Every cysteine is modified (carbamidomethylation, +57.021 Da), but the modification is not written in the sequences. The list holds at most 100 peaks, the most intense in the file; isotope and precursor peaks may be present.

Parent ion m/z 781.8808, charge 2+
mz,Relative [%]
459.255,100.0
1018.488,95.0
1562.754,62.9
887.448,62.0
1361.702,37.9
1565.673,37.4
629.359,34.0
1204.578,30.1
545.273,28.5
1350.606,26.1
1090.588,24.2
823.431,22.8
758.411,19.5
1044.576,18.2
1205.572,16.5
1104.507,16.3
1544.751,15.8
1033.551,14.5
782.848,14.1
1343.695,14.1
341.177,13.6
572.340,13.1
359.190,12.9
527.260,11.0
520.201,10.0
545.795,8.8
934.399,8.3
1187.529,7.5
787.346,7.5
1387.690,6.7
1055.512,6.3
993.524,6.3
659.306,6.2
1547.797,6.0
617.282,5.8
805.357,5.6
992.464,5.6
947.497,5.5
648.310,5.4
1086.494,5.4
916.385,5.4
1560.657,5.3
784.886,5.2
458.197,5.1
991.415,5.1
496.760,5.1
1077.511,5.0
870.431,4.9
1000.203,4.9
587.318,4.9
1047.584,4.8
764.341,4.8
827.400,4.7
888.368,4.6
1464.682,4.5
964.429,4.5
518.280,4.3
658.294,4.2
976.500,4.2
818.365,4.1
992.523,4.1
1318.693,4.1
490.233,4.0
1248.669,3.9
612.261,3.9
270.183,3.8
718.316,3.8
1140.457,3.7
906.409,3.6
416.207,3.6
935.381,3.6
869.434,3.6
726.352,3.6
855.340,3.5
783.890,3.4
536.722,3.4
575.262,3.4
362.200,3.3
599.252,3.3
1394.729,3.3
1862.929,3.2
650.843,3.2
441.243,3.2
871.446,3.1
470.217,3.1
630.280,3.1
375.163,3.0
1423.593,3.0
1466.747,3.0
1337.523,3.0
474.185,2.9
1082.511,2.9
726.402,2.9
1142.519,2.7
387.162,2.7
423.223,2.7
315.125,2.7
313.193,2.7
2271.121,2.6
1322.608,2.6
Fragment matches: y3 +SQK at 362.200, y4 +P at 459.255, y5 +L at 572.340, y6 +G at 629.359, y7 +E at 758.411, y8 +E at 887.448, y9 +M at 1018.488, y10 +W at 1204.578, b4 at 359.190, b5 +W at 545.273, b7 +ME at 805.357, b8 +E at 934.399, b9 +G at 991.415, b10 +L at 1104.507, y4-H2O at 441.243, y8-H2O at 869.434, y8-NH3 at 870.431, y10-NH3 at 1187.529, b4-H2O at 341.177, b5-H2O at 527.260, b6-H2O at 658.294, b7-H2O at 787.346, b8-H2O at 916.385, b10-H2O at 1086.494, a8 at 906.409, parent at 1562.754, y10 M+1 at 1205.572
Best candidate: TGSLWMEEGLPSQK
Confidence: almost certain
Alternative assignments: none found
Precursor error: +1.5 ppm
Backbone bonds with an ion: 8 of 13
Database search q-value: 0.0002
Stretches of unproven order: T1-L4, S12-K14

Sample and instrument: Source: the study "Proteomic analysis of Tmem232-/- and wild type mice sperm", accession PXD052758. organism=Mus musculus. Experimental condition: material: sperm from caudal epididymis; time: 8 weeks old; multiplexed genotypes: Tmem232 knockout and wild type. The proteins had been digested by trypsin. Instrument: timsTOF Pro. Peaks come from MaxQuant's processed lists, in which most multiply charged fragments are given as 1+.